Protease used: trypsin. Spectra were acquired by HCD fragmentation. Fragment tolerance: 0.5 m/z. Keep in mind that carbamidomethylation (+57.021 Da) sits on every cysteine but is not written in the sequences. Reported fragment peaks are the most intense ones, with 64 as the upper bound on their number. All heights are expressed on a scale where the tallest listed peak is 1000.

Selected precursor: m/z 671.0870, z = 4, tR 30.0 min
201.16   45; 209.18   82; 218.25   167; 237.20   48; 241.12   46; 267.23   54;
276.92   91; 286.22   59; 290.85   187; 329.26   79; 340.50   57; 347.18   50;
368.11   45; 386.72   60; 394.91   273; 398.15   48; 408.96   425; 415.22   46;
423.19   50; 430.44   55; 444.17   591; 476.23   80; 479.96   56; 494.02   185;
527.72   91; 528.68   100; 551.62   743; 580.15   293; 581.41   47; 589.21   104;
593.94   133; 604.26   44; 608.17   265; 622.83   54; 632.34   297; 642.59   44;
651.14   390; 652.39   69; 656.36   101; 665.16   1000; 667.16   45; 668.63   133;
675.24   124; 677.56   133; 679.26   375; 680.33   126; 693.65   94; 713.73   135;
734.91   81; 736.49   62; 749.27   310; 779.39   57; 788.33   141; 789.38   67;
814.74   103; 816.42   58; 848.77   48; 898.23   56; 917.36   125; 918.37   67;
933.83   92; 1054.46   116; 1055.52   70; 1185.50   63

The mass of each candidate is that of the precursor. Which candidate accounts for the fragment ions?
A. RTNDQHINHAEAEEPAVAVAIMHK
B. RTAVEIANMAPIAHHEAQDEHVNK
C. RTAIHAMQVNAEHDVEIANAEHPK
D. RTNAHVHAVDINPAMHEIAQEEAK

D
A count of matched b and y ions gives 4 for A, 7 for B, 7 for C and 38 for D.

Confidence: secure, 99%
Peak identities:
218.25	y_2
347.18	y_3
476.23	y_4
604.26	y_5
675.24	y_6
788.33	y_7
394.91	y_7++
917.36	y_8
1054.46	y_9
1185.50	y_10
677.56	y_12++
933.83	y_17++
580.15	b_5
290.85	b_5++
679.26	b_6
816.42	b_7
408.96	b_7++
444.17	b_8++
551.62	b_10++
665.16	b_12++
713.73	b_13++
749.27	b_14++
814.74	b_15++
589.21	b_16+++
693.65	b_19+++
241.12	b_2-NH3
527.72	y_9++ or y_14+++
680.33	b_6 iso1
789.38	y_7 iso1
918.37	y_8 iso1
1055.52	y_9 iso1